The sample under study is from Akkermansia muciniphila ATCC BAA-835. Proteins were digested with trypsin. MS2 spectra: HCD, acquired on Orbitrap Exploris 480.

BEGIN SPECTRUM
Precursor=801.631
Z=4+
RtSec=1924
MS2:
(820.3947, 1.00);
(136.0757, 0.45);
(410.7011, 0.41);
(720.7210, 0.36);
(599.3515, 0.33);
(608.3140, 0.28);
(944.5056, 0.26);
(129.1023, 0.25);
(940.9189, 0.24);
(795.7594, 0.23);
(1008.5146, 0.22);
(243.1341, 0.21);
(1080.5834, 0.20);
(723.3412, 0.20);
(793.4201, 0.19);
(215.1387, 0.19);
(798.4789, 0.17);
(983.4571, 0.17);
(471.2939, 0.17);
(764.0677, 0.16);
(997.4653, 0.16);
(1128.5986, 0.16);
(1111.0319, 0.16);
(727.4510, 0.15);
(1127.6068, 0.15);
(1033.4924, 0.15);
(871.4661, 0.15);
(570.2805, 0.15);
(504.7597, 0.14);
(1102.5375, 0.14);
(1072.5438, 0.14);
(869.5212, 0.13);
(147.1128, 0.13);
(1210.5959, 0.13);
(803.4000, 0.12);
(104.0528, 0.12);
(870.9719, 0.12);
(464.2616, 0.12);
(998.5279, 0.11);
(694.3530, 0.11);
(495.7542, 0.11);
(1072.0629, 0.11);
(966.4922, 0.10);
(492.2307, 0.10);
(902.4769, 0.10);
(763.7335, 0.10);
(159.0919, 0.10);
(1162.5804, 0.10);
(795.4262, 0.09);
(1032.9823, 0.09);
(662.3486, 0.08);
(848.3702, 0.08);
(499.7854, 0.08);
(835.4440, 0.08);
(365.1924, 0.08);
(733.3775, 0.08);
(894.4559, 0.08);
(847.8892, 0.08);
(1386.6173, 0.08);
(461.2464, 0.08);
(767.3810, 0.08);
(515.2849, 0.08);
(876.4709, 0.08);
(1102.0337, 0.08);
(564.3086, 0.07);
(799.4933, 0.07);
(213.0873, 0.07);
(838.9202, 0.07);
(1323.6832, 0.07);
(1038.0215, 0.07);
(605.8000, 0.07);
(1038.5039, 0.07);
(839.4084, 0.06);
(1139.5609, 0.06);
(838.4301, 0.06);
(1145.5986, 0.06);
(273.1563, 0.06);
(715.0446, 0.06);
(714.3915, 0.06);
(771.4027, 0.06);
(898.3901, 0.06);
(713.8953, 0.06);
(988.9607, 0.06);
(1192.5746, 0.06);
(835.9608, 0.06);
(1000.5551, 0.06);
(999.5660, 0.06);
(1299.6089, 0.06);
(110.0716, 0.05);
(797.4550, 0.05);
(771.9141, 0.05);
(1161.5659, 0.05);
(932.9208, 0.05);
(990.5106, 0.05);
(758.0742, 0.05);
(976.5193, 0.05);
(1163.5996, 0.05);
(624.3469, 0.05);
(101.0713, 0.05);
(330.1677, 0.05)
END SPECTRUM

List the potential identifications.
AGVHVTEVTNMAIWGNHSSTQYPDFTNAR (99%)

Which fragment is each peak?
- 820.3947: y7
- 136.0757: Imm-Y
- 410.7011: y7 2+
- 608.3140: y5
- 940.9189: y16 2+
- 1008.5146: b10
- 723.3412: y6
- 793.4201: b8
- 983.4571: y8
- 997.4653: y17 2+
- 1111.0319: b21 2+
- 1033.4924: y18 2+ 13C
- 570.2805: b11 2+
- 504.7597: b10 2+
- 1102.5375: b21-H2O 2+ 13C
- 1210.5959: b12
- 104.0528: Imm-M
- 464.2616: b5
- 694.3530: b7
- 495.7542: b10-H2O 2+
- 492.2307: y8 2+
- 159.0919: Imm-W
- 1032.9823: y18 2+
- 662.3486: b13 2+
- 365.1924: b4
- 894.4559: b9
- 847.8892: y15 2+
- 1386.6173: y12
- 461.2464: y4
- 876.4709: b9-H2O
- 1102.0337: b21-H2O 2+
- 213.0873: int PD
- 1323.6832: b13
- 605.8000: b12 2+
- 1139.5609: b11
- 988.9607: y17-NH3 2+
- 1192.5746: b22 2+
- 1299.6089: y11
- 110.0716: Imm-H
- 990.5106: b10-H2O
- 101.0713: a2
Likely interfering peptide: IESGKFAKDWLEEAAKGAPNLK [z=3] - y1 147.1128, b2 243.1341, b3 330.1677, y4 471.2939, b5 515.2849, y6 599.3515, y7 727.4510, y8 798.4789, y9 869.5212, y11 1127.6068